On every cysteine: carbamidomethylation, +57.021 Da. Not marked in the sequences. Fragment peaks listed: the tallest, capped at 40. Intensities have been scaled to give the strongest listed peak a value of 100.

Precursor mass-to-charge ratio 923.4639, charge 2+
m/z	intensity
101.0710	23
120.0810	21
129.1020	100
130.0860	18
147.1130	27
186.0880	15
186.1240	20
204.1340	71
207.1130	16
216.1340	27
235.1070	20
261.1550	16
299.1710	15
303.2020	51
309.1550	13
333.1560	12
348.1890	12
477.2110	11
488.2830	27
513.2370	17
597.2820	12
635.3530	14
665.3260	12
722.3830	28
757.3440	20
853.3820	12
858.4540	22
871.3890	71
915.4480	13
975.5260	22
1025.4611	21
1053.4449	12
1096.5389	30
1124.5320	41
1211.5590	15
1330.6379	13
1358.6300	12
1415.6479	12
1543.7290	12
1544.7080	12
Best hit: ENVREENPGVSFGQVGK [99%]
PTMs: none | Calculated monoisotopic mass: 1844.9017 Da | Precursor error: +6.3 ppm | Intensity explained: 84% | Bonds covered: 10 of 16 | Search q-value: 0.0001 | Measured neutral mass: 1844.913 Da | Order not fixed by the main ion series: E1-E6, P8-G9
Annotation:
- y1 +K, 147.11
- y2 +G, 204.13
- y3 +V, 303.20
- y5 +GQ, 488.28
- y6 +F, 635.35
- y7 +S, 722.38
- y10 +PGV, 975.53
- b6, 757.34
- b7 +N, 871.39
- b9 +PG, 1025.46
- b9(2+), 513.24
- b10 +V, 1124.53
- b11 +S, 1211.56
- b12 +F, 1358.63
- b13 +G, 1415.65
- b14 +Q, 1543.73
- y1-H2O, 129.10
- y1-NH3, 130.09
- y2-H2O, 186.12
- y13-NH3, 1330.64
- y13-H2O(2+), 665.33
- b7-H2O, 853.38
- b11-H2O(2+), 597.28
- a10, 1096.54
- internal GQ, 186.09
- internal SF-CO, 207.11
- internal SF, 235.11
- internal FGQ, 333.16
- Q immonium, 101.07
- F immonium, 120.08

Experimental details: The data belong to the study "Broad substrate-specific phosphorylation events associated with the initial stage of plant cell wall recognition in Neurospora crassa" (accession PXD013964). The sample under study is from Neurospora crassa. Sample details: strain: FGSC 2489; genotype: wild type; medium: Vogel's salts, pre-grown on 2% sucrose; treatment: glucomannodextrins; dose: 2 mM; time: 2 minute. Digested with trypsin. Mass spectrometer used: Q Exactive.